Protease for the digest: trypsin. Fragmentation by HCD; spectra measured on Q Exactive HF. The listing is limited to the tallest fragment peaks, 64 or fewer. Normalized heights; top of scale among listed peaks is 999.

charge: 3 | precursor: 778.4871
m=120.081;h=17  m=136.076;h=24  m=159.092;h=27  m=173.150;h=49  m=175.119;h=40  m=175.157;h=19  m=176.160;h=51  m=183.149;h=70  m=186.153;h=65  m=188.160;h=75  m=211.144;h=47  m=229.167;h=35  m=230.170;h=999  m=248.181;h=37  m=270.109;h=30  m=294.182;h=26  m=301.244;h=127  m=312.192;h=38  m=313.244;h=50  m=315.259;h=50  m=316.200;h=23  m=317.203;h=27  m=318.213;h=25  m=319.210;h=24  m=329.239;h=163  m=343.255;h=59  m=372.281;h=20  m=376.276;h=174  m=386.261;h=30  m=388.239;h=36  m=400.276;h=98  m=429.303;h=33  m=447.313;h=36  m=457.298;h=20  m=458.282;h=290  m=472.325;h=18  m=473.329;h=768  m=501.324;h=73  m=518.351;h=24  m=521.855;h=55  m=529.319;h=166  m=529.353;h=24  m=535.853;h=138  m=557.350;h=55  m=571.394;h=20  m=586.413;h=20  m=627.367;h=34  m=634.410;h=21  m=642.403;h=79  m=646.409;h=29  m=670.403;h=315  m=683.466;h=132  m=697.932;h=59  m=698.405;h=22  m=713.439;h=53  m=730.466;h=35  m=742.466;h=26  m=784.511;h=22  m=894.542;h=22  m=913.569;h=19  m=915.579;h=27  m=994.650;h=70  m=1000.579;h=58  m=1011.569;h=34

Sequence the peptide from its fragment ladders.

In neutral form, the 3+ precursor at m/z 778.4871 has a mass of 2332.439 Da.

The y ions, taken from the C-terminus, build up from water plus a proton (19.018):
y1 376.276: +357.258 = K(+229.16)
y2 473.329: +97.053 = P
y3 586.413: +113.084 = L/I
y4 683.466: +97.053 = P
y5 784.511: +101.045 = T
y7 994.650: +210.139 = tentatively L/I + P, order unknown
End of the y ladder to MH+: 1338.80 = residues not identified by this step

b ladder, read from the N-terminal end, beginning with a proton (1.007):
b1 329.239: +328.232 = V with the terminal +229.16
b2 400.276: +71.037 = A
b3 529.319: +129.043 = E
b4 642.403: +113.084 = L/I
b5 713.439: +71.036 = A

Joining the ladders at b 713.439 and y 994.650: 626.37 = residues not identified by this step

Together the steps give [TMT6plex]-VAELA<626.37><210.139>TPLPK[TMT6plex], with each open stretch written as its mass. L stands for leucine or isoleucine, which have the same mass.

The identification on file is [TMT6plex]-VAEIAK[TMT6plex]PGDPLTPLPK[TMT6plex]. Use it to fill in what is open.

- K[TMT6plex]PGD: calculated 626.359, observed 626.37
- PL: calculated 210.137, observed 210.139
The whole peptide comes to 2332.434 Da, against 2332.439 measured.

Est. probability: 99%
Fragment ions:
mz,ion
230.17,cleaved tag
473.33,y2
670.40,b9++
376.28,y1
529.32,b3
329.24,b1
535.85,b6++
683.47,y4
301.24,a1
400.28,b2
642.40,b4
501.32,a3
183.15,int. PL-CO
994.65,y7
713.44,b5
211.14,int. PL
312.19,int. PLT
627.37,int. K[TMT6plex]PGD
429.30,int. AK[TMT6plex]
270.11,int. PGD
294.18,int. PLT-H2O
784.51,y5
372.28,a2
586.41,y3
Probably mixed in: [TMT6plex]-LDVPAWGAAAK[TMT6plex], 2+, precursor 778.96. Ions: y2 447.31, b2 458.28, y3 518.35, b3 557.35, y5 646.41, y8 1000.58